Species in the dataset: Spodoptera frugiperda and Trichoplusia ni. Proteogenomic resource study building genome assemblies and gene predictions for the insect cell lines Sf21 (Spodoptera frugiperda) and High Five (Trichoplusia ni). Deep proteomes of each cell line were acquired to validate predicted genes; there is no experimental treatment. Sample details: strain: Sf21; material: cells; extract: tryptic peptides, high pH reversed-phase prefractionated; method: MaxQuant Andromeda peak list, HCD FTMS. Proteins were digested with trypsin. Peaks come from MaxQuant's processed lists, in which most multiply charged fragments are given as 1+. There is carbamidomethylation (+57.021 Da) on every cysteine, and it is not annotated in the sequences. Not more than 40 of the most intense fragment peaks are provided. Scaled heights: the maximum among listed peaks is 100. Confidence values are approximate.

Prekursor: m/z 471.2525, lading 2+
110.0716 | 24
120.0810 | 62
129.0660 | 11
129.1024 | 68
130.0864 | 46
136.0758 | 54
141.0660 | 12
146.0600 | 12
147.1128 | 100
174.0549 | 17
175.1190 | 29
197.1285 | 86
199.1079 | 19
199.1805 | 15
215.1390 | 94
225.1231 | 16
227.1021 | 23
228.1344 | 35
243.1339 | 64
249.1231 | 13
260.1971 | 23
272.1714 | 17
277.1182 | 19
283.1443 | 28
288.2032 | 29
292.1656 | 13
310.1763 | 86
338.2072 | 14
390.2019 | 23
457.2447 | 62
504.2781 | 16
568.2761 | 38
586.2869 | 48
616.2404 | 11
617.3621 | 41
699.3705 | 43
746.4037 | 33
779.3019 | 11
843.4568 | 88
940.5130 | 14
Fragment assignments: 147.1128 [y(1)+]; 310.1763 [y(2)+]; 457.2447 [y(3)+]; 586.2869 [y(4)+]; 699.3705 [y(5)+]; 243.1339 [b(2)+]; 129.1024 [y(1)-H2O+]; 130.0864 [y(1)-NH3+]; 292.1656 [y(2)-H2O+]; 568.2761 [y(4)-H2O+]; 225.1231 [b(2)-H2O+]; 338.2072 [b(3)-H2O+]; 215.1390 [a(2)+]; 249.1231 [internal EF-CO]; 277.1182 [internal EF]; 390.2019 [internal LEF]; 120.0810 [F immonium]; 136.0758 [Y immonium]
Sequences that fit:
  ELLEFYK [98%]
Molecular formula: C46H68N8O13 | Theoretical neutral mass: 940.4906 Da | Precursor mass error: -0.1 ppm | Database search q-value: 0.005 | Precursor neutral mass: 940.490 Da